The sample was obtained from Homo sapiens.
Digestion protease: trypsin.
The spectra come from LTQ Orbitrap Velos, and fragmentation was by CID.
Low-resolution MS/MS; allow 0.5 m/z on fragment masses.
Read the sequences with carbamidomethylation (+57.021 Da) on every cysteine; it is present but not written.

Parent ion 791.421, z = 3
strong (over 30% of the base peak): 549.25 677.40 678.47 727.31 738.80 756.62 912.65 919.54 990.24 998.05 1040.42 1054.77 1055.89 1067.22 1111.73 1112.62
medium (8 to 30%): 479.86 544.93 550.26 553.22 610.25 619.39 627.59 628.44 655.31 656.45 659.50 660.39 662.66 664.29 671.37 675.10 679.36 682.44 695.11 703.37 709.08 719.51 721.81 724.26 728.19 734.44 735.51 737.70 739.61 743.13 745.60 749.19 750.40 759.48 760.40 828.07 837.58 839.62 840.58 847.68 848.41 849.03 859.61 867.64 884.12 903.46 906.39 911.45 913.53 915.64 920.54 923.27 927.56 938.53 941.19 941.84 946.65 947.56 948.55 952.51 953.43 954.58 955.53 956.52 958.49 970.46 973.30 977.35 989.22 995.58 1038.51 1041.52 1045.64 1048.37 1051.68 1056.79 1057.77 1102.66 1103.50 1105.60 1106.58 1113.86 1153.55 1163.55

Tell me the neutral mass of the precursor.
The calculation (m/z − 1.00728) × 3 returns 2371.241 Da.

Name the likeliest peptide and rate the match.
ER[Label:13C(6)]DVYEELLTQAEIQGNINK[Label:2H(4)]
Match probability: 0.99

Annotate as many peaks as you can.
mz,ion
549.25,y5
610.25,y11 2+
677.40,y6
727.31,b12 2+
848.41,b14 2+
912.65,b15 2+
919.54,y8
920.54,y8 M+1
941.19,b16 2+
990.24,y9
998.05,b17 2+
1040.42,b8
1041.52,b8 M+1
1054.77,b18 2+
1111.73,b19 2+
1153.55,b9

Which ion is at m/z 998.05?
m/z 998.05: b17 2+, the first 17 residues (ERDVYEELLTQAEIQGN), charge 2+.

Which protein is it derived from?
Ras GTPase-activating-like protein IQGAP1 (IQGAP1, P46940), residues 283 to 302.

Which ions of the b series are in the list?
b8, b9, b12, b14, b15, b16, b17, b18 and b19.

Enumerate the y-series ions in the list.
y5, y6, y8, y9 and y11.